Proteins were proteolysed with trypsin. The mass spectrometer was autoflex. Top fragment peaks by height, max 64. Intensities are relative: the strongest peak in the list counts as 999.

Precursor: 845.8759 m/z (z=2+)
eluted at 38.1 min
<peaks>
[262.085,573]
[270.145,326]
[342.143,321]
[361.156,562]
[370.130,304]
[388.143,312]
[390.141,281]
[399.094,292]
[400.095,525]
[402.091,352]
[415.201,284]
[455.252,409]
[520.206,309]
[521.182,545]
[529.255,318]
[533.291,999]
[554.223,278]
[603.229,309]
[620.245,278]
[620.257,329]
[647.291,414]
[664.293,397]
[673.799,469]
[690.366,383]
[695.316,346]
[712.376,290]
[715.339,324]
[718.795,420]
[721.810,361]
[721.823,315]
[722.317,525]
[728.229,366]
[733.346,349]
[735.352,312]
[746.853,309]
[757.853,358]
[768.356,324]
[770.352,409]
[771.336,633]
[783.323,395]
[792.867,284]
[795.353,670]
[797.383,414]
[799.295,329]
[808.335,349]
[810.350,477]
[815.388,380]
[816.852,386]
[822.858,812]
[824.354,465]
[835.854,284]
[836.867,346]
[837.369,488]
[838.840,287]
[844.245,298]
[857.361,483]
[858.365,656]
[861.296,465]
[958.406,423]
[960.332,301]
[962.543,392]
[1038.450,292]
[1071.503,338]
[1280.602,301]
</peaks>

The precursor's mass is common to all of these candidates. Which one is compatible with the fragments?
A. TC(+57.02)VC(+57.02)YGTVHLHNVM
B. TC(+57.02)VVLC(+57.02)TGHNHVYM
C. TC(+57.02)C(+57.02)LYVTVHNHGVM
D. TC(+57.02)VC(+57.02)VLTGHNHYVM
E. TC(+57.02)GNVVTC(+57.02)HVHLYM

Choose D, TC(+57.02)VC(+57.02)VLTGHNHYVM.

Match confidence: confident
Explained peaks:
b2	262.09
b3	361.16
b4	521.18
b5	620.26
y12^2	715.34
b12^2	721.82
b6	733.35
y6-NH3	783.32
y13^2	795.35
p-H2O^2	836.87
p-NH3^2	837.37
y7	857.36
y8	958.41
y9	1071.50